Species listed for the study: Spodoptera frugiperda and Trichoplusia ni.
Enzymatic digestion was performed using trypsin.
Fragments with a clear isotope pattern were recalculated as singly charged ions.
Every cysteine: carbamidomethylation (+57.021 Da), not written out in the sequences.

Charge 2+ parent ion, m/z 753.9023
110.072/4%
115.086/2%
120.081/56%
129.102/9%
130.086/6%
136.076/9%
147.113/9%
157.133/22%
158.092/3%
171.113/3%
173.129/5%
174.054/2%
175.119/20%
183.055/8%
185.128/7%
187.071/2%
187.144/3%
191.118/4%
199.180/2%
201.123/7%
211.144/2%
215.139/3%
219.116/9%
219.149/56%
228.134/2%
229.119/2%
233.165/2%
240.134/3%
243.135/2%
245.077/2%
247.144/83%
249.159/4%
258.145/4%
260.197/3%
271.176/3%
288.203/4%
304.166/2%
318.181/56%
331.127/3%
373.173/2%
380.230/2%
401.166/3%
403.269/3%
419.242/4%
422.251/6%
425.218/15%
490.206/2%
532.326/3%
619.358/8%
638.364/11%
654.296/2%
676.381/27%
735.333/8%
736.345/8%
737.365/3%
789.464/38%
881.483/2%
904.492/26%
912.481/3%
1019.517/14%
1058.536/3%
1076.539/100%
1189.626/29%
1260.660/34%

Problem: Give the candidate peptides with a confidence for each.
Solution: VFAIGDDLGSLMLR 99%

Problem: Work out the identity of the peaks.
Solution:
1076.539 y10
247.144 b2
318.181 b3
120.081 imm. F
219.149 a2
789.464 y7
1260.660 y12
1189.626 y11
676.381 y6
904.492 y8
157.133 int. AI-CO
175.119 y1
1019.517 y9
619.358 y5
185.128 int. AI
201.123 int. SL
173.129 int. SL-CO
288.203 y2
258.145 int. LGS
419.242 y3
401.166 int. IGDD
271.176 y2-NH3
171.113 int. IG
532.326 y4
158.092 y1-NH3
1058.536 y10-H2O
240.134 int. LGS-H2O
229.119 int. DL
373.173 int. DLGS

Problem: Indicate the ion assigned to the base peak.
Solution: At m/z 1076.539: y10, corresponding to the last 10 residues (GDDLGSLMLR), charge 1+.

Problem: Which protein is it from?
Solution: Phospholipase A2 group XV (LOC118273418, A0A9R0DAS6, Spodoptera frugiperda), residues 227 to 240; it is shared, with other genes numbering 2.